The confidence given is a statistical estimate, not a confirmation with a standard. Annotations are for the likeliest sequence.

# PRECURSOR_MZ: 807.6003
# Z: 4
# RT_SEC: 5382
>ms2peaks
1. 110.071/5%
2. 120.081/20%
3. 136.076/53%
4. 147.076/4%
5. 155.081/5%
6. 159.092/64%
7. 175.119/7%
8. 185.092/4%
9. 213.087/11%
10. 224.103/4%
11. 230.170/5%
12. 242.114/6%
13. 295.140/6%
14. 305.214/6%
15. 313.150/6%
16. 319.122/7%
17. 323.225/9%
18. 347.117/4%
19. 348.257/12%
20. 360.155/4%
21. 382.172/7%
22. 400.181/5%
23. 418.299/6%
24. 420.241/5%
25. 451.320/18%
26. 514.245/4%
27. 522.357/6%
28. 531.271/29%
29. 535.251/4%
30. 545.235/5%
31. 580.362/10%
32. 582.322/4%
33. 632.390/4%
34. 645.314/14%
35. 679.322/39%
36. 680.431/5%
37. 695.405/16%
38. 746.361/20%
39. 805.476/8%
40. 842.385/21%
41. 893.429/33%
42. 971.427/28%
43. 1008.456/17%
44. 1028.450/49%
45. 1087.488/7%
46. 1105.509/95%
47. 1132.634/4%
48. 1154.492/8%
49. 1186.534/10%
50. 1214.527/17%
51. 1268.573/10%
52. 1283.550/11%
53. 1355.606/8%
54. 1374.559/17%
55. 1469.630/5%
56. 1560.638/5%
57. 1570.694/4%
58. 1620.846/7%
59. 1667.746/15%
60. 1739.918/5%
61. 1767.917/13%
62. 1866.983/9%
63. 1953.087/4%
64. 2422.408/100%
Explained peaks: 120.08: F immonium | 136.08: Y immonium | 155.08: PG internal | 159.09: W immonium | 175.12: y1 | 185.09: PD-CO internal | 213.09: PD internal | 224.10: PGS-H2O internal | 242.11: PGS internal | 295.14: TNP-H2O internal | 305.21: whole tag | 313.15: TNP internal | 319.12: WC[Carbamidomethyl]-CO internal | 347.12: WC[Carbamidomethyl] internal | 360.16: PDF internal | 400.18: PGSAS internal | 420.24: b1 | 514.25: y4-NH3 | 531.27: y4 | 645.31: y5 | 679.32: b4 | 746.36: y6 | 842.39: b5 | 893.43: y7 | 971.43: b6 | 1008.46: y8 | 1028.45: b7 | 1087.49: y9-H2O | 1105.51: y9 | 1186.53: a8 | 1214.53: b8 | 1268.57: y10 | 1355.61: y11 | 1374.56: b9 | 1560.64: b10 | 1570.69: y14 | 1667.75: y15
Proposed peptide: [TMTpro]-DGSDYEGWC[Carbamidomethyl]WPGSASYPDFTNPQMR (prob. 0.99)
PTMs: a TMTpro tag on the N-terminus and carbamidomethylation on C9
Calculated mass: 3226.3721 Da
Matched intensity: 69%
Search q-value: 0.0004
Order not shown by the fragments: G2-D4, G12-A14, P22-M24

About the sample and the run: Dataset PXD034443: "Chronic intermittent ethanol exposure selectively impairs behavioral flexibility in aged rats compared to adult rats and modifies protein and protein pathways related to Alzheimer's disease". The material is from Rattus norvegicus. Experimental condition: material: hippocampus; time: young adult (8 weeks old at start); tmt mix: ethanol gavage and water gavage rats; fraction: 20. Cleavage enzyme: trypsin. Instrument for these spectra: Q Exactive HF.